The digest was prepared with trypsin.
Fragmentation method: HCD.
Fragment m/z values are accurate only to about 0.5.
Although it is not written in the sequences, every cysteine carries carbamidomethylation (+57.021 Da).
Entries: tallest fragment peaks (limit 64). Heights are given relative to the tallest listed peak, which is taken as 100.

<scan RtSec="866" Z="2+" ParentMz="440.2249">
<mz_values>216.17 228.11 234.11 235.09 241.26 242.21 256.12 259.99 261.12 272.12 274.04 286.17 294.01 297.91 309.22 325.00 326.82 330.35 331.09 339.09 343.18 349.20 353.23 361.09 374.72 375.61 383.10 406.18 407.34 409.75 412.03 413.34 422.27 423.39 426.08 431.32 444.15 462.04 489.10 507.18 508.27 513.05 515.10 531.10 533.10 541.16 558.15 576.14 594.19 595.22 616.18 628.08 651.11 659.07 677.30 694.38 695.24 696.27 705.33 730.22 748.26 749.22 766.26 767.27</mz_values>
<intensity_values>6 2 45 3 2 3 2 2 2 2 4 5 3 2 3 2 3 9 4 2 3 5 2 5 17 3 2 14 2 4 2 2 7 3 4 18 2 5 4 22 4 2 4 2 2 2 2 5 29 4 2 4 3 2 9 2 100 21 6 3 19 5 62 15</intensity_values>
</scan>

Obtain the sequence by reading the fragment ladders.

Charge 2+ and m/z 440.2249 put the neutral mass of the precursor at 878.435 Da.

y ladder (C-terminus first), start = water + proton (19.018):
y2 234.11: +215.09 = tentatively K/Q + S, or N + T, order unknown
y3 349.20: +115.09 = D
y4 406.18: +56.98 = G
y5 507.18: +101.00 = T
y6 594.19: +87.01 = S
y7 695.24: +101.05 = T
y8 766.26: +71.02 = A
Remaining mass between the last y ion and MH+: 113.18 = L/I

Putting the steps together: LATSTGD[215.09]. This is not a full sequence. Leu and Ile weigh the same, so both are written L.

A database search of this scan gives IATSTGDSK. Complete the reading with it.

The gap of 215.09 is SK, calculated 215.127.
Whole peptide: calculated 878.435 Da, measured 878.435.

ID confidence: 99%
Ion assignments: 234.11 [y2 +SK], 349.20 [y3 +D], 406.18 [y4 +G], 507.18 [y5 +T], 594.19 [y6 +S], 695.24 [y7 +T], 766.26 [y8 +A], 286.17 [b3 +IAT], 216.17 [y2-H2O], 331.09 [y3-H2O], 489.10 [y5-H2O], 576.14 [y6-H2O], 677.30 [y7-H2O], 748.26 [y8-H2O], 374.72 [y8-H2O^2+], 705.33 [a8], 431.32 [prec-H2O^2+], 407.34 [y4 M+1], 508.27 [y5 M+1], 595.22 [y6 M+1], 696.27 [y7 M+1], 767.27 [y8 M+1]